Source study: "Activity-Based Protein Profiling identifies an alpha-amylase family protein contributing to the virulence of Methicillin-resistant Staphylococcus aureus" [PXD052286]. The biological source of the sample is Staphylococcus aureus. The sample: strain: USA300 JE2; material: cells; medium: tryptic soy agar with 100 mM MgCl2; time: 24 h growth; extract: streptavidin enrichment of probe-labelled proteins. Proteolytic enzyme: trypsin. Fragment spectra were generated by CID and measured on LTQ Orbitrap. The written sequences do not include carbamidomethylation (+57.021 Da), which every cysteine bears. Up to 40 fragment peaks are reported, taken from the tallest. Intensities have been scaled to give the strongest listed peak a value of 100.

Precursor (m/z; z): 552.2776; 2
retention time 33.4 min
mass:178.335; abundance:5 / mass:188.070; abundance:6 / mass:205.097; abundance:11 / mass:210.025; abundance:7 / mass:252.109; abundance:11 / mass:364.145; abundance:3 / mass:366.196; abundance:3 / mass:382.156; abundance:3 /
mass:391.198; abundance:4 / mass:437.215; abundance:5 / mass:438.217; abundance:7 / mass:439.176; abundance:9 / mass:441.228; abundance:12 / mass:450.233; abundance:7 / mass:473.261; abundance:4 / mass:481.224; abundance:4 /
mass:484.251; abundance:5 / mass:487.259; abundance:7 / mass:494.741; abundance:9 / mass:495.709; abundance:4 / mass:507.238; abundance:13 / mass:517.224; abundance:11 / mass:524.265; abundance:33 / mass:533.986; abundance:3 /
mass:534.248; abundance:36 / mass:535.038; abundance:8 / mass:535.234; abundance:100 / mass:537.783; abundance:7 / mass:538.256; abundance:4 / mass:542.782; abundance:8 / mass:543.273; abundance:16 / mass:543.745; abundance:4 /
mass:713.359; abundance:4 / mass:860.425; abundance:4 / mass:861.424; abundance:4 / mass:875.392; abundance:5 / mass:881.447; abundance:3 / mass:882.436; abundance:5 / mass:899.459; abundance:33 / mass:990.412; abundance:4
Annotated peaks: 205.097 = y1, 391.198 = y3, 484.251 = b4, 543.273 = prec-H2O++, 713.359 = b7, 881.447 = b9-H2O, 882.436 = b9-NH3, 899.459 = b9
Likeliest peptide: QQLNAGTSVW - 55%
Precursor neutral mass: 1102.541 Da